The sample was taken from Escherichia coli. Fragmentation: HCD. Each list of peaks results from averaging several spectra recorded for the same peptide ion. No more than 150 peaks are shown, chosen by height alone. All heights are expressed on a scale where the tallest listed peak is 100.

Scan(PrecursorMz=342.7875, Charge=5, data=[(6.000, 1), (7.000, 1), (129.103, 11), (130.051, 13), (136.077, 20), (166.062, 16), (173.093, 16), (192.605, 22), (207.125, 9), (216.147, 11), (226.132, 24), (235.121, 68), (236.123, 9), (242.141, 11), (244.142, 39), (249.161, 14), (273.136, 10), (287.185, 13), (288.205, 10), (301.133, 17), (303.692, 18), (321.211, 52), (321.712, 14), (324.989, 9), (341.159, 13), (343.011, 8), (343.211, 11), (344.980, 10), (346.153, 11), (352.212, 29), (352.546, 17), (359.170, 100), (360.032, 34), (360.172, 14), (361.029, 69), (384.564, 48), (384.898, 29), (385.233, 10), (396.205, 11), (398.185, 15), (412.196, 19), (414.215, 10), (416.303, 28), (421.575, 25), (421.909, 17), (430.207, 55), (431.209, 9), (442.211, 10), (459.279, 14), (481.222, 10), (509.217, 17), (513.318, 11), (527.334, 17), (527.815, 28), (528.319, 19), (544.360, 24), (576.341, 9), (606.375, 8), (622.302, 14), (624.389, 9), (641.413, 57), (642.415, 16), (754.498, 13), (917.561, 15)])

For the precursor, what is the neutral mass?
First m/z − 1.00728, then × 5: 1708.901 Da.

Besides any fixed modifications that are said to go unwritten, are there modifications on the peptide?
No, none.

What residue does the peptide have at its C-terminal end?
Lysine, i.e. K.

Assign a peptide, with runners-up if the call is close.
1. RSDAEPHYLPQLRK (confidence 99%)

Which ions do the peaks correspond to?
129.103 y1-H2O; 136.077 Imm-Y; 207.125 int. PH-CO; 216.147 a2; 226.132 b2-H2O; 235.121 int. PH; 236.123 int. PH M+1; 244.142 b2; 273.136 int. HY-CO; 301.133 int. HY; 321.211 y5^2; 321.712 y5^2 M+1; 341.159 b3-H2O; 352.212 y8^3; 352.546 y8^3 M+1; 359.170 b3; 360.172 b3 M+1; 384.564 y9^3; 384.898 y9^3 M+1; 385.233 y9^3 M+2; 398.185 int. PHY; 412.196 b4-H2O; 414.215 int. HYL; 416.303 y3; 430.207 b4; 431.209 b4 M+1; 527.334 y4-NH3; 527.815 y8^2; 528.319 y8^2 M+1; 544.360 y4; 576.341 y9^2; 624.389 y5-NH3; 641.413 y5; 642.415 y5 M+1; 754.498 y6; 917.561 y7

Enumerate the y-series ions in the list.
y3, y4, y5, y6, y7, y8 and y9.

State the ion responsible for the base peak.
That's b3 at m/z 359.170, in other words the first 3 residues (RSD), charge 1+.

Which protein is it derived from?
Cell division topological specificity factor (minE, P0A734), residues 31 to 44.